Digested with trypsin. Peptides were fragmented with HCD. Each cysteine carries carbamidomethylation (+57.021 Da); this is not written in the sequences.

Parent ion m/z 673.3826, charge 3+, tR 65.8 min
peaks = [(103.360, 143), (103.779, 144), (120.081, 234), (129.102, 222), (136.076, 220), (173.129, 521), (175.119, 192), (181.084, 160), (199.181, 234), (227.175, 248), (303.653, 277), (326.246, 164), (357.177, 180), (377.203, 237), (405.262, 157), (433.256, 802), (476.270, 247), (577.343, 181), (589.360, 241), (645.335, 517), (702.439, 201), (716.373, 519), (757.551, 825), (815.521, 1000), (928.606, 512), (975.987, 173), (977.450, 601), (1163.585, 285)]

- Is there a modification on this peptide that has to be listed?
  Yes, report oxidation on M7.

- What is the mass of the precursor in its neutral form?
  Computed: 2017.126 Da. Method: (m/z − 1.00728) × 3.

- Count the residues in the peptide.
  17 residues long.

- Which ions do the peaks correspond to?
  y7 (815.521) | b3 (433.256) | b8 (977.450) | b6 (716.373) | b5 (645.335) | y8 (928.606) | int(LI) (227.175) | y4 (476.270) | y5 (589.360) | y3 (377.203) | int(LI-CO) (199.181) | y1-H2O (129.102) | Y immonium (136.076) | y6 (702.439) | int(LLV) (326.246) | a3 (405.262)

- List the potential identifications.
  RYIPDAM(ox)NLILLLVTEK
Reliability: almost certain, 99%

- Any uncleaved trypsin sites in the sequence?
  The count is 1, after R1.

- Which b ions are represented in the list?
  b3, b5, b6 and b8.

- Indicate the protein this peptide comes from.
  Leucine-rich PPR motif-containing protein, mitochondrial (LRPPRC, P42704, Homo sapiens), residues 333 to 349.

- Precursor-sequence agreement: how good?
  From the calculated m/z, 673.3833, an error of -1.1 ppm follows.